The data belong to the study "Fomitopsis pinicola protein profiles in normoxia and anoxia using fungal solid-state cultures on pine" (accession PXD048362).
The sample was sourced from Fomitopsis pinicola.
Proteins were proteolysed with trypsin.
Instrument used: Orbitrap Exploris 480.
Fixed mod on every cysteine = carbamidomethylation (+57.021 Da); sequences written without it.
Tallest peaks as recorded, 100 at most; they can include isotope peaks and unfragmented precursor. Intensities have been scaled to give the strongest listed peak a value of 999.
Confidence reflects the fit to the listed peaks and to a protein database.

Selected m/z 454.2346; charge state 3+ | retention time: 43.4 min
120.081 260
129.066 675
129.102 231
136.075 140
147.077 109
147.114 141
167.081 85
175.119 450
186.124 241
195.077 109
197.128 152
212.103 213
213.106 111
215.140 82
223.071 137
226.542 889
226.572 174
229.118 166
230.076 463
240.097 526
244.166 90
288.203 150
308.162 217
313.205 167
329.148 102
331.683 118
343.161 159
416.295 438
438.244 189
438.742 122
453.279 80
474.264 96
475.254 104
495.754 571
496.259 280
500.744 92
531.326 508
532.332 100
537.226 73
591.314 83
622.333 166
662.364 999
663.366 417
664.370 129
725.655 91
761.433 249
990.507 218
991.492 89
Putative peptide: EQIDNVMDKIR
Confidence in the match: firm
Alternatives: n/a
PTMs: none
Formula: C56H97N17O20S
Intensity explained: 55%
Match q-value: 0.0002
Source protein: Tubulin alpha chain (FOMPIDRAFT_1040363, S8EJU1)
Position in protein: 110-120
Precursor neutral mass: 1359.682 Da
Order not fixed by the main ion series: E1-I3
Annotated peaks: 175.119 y_1 | 288.203 y_2 | 416.295 y_3 | 531.326 y_4 | 662.364 y_5 | 331.683 y_5^2+ | 761.433 y_6 | 438.244 y_7^2+ | 990.507 y_8 | 495.754 y_8^2+ | 240.097 b_2-H2O | 229.118 int. ID | 230.076 int. DN | 329.148 int. DNV | 343.161 int. IDN | 438.742 y_7^2+ M+1 | 496.259 y_8^2+ M+1 | 532.332 y_4 M+1 | 663.366 y_5 M+1 | 664.370 y_5 M+2